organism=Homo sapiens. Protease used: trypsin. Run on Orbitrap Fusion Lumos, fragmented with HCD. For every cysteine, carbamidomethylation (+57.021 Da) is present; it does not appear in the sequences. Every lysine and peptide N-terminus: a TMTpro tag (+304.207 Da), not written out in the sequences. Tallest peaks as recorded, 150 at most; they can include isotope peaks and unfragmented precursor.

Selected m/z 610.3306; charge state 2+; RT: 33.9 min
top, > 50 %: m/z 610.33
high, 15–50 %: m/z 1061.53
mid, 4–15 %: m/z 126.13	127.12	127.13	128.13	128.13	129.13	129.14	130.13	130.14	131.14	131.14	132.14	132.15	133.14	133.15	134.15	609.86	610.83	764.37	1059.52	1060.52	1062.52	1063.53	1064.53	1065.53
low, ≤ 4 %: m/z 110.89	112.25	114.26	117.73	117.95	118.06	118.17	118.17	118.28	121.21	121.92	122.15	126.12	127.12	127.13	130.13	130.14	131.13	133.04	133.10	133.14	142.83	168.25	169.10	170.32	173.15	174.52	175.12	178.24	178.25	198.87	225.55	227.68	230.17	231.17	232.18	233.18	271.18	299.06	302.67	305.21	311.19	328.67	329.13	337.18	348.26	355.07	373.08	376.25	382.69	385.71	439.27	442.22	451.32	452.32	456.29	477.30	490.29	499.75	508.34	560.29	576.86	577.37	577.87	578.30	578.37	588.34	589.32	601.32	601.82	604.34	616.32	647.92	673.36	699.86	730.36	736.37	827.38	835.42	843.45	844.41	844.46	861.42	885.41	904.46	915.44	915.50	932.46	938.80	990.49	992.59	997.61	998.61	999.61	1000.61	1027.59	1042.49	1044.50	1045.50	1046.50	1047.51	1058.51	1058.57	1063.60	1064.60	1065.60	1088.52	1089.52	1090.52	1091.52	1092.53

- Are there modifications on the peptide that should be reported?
  No modifications to list.

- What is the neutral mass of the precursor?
  1218.647 Da, from (m/z − 1.00728) × 2.

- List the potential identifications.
  - ANNCPALR 99%

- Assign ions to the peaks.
  126.12 tag reporter, 126.13 tag reporter, 127.12 tag reporter, 127.12 tag reporter, 127.13 tag reporter, 127.13 tag reporter, 128.13 tag reporter, 128.13 tag reporter, 129.13 tag reporter, 129.14 tag reporter, 130.13 tag reporter, 130.13 tag reporter, 130.14 tag reporter, 130.14 tag reporter, 131.13 tag reporter, 131.14 tag reporter, 131.14 tag reporter, 132.14 tag reporter, 132.15 tag reporter, 133.04 imm C(cam), 133.14 tag reporter, 133.14 tag reporter, 133.15 tag reporter, 134.15 tag reporter, 175.12 y1, 271.18 y2-NH3, 305.21 intact tag, 329.13 internal CPA, 348.26 a1, 376.25 b1, 439.27 y4-NH3, 456.29 y4, 490.29 b2, 601.32 precursor-H2O²⁺, 601.82 precursor-NH3²⁺, 604.34 b3, 610.33 precursor²⁺, 610.83 precursor²⁺ isotope, 616.32 y5, 730.36 y6, 736.37 a4, 764.37 b4, 827.38 y7-NH3, 844.41 y7, 861.42 b5, 904.46 a6, 932.46 b6

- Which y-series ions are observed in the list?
  y1, y4, y5, y6 and y7.